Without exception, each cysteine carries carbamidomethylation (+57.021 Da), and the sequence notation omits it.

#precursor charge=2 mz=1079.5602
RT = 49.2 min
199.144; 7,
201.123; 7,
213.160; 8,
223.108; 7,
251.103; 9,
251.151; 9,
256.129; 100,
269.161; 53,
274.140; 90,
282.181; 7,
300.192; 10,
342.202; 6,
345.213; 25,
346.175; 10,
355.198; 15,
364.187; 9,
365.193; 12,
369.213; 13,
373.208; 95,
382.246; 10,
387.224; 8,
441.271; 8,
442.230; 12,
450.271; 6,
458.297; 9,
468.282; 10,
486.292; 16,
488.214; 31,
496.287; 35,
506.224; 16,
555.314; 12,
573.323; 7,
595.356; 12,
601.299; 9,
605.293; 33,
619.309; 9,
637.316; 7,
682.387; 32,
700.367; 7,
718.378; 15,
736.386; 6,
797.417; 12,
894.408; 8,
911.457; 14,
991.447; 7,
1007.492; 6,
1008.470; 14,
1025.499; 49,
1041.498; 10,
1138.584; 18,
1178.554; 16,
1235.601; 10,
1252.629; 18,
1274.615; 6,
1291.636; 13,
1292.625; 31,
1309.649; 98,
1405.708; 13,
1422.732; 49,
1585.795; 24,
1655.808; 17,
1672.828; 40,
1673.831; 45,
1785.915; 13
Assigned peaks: [(269.161, "y2"), (382.246, "y3"), (496.287, "y4"), (595.356, "y5"), (682.387, "y6"), (797.417, "y7"), (911.457, "y8"), (1025.499, "y9"), (1138.584, "y10"), (1252.629, "y11"), (1309.649, "y12"), (1422.732, "y13"), (1585.795, "y14"), (1672.828, "y15"), (1785.915, "y16"), (274.140, "b3"), (373.208, "b4"), (486.292, "b5"), (573.323, "b6"), (736.386, "b7"), (251.151, "y2-H2O"), (1007.492, "y9-H2O"), (1008.470, "y9-NH3"), (1235.601, "y11-NH3"), (1291.636, "y12-H2O"), (1292.625, "y12-NH3"), (1405.708, "y13-NH3"), (1655.808, "y15-NH3"), (256.129, "b3-H2O"), (355.198, "b4-H2O"), (468.282, "b5-H2O"), (555.314, "b6-H2O"), (718.378, "b7-H2O"), (345.213, "a4"), (458.297, "a5"), (199.144, "int(VV)"), (201.123, "int(IS)"), (213.160, "int(VI)"), (223.108, "int(SY-CO)"), (251.103, "int(SY)"), (282.181, "int(VIS-H2O)"), (300.192, "int(VIS)"), (346.175, "int(ISY-H2O)"), (364.187, "int(ISY)"), (365.193, "int(NLH)"), (1673.831, "y15 isotope")]
Candidate peptides: {"SSVVISYLGNINNDSVNLHI": "99%"}
Modifications: none
Calculated monoisotopic mass: 2157.1066 Da
Share of listed intensity explained: 84%
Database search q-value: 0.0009
Residues the ladder does not order: S1-V3, H19-I20

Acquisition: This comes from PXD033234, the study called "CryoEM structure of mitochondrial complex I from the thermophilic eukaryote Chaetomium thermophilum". organism=Thermochaetoides thermophila. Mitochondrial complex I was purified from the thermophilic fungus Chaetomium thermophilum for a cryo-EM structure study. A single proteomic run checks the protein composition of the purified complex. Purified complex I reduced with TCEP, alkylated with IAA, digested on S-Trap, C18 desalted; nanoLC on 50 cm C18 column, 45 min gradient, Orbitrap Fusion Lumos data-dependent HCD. Conditions of this sample: material: purified mitochondrial complex I. The digesting enzyme was trypsin. Instrument: Orbitrap Fusion Lumos; fragmentation: HCD.